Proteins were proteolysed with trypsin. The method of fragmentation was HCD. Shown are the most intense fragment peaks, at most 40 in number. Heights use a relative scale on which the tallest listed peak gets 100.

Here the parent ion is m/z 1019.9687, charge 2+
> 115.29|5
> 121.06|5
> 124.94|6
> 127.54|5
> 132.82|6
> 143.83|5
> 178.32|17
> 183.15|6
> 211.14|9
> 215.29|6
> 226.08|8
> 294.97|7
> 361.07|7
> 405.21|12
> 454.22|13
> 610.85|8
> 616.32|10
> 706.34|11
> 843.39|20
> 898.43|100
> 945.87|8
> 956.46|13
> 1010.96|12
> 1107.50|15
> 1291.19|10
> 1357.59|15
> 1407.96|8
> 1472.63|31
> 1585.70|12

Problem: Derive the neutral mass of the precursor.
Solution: 2037.923 Da, where the mass equals 2 times (m/z − 1.00728).

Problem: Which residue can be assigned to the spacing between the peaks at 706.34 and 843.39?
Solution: That is a gap of 137.05, so it matches histidine (H) (residue mass 137.06).

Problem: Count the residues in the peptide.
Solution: 17 residues in total.

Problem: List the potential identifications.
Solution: NEPLIDSYTYHSVDTER, probability 99%

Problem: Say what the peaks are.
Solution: 183.15 int. PL-CO, 211.14 int. PL, 226.08 b2-H2O, 405.21 y3, 454.22 b4, 706.34 y6, 843.39 y7, 898.43 y15 2+, 1010.96 precursor-H2O 2+, 1107.50 y9, 1357.59 y11, 1472.63 y12, 1585.70 y13